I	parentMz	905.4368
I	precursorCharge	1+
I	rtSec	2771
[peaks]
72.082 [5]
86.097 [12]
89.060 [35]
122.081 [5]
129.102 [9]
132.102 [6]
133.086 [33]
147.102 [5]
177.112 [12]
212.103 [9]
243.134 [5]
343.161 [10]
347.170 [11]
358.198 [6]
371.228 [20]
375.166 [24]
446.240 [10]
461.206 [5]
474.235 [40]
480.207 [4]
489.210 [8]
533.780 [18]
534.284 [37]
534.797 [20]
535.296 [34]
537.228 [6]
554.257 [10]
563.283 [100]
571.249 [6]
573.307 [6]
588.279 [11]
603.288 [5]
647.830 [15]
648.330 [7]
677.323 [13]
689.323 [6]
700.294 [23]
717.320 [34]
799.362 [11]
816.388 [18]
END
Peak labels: y_6 at 563.28, y_7 at 677.32, b_3 at 343.16, b_6 at 554.26, b_7 at 717.32, b_8 at 816.39, b_5-17 at 480.21, b_6-17 at 537.23, b_7-17 at 700.29, b_8-17 at 799.36, a_7 at 689.32, int PGG at 212.10, int PGGY at 375.17, int PGGYV at 474.24, Imm-V at 72.08
Proposed sequence: VENPGGYVA
Conf.: near certain, 99%
Calculated mass: 904.4290 Da
Precursor mass error: +0.5 ppm
Source protein: Transferrin receptor protein 1 (TFRC, P02786)
Residues: 213-221
Species: Homo sapiens
Precursor neutral mass: 904.430 Da
Order not fixed by the main ion series: V1-E2, P4-G6

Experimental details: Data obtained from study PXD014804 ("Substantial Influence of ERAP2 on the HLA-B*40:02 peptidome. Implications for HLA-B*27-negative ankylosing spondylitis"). Source organism: Homo sapiens. HLA class I peptides immunopurified from 1x10^9 cells with W6/32 antibody, eluted with 1% TFA, 5 kDa filtered; Reprosil C18-Aqua capillary column, 180 min 7-40% acetonitrile gradient, Q Exactive Plus data-dependent MS/MS. The sample: strain: HMy2.C1R transfected with HLA-B*40:02; material: B lymphoblastoid cells; extract: HLA class I-bound peptides (W6/32 immunoaffinity, acid elution). A protease was not used on the sample before the peptides were measured. How were the ions fragmented? By HCD.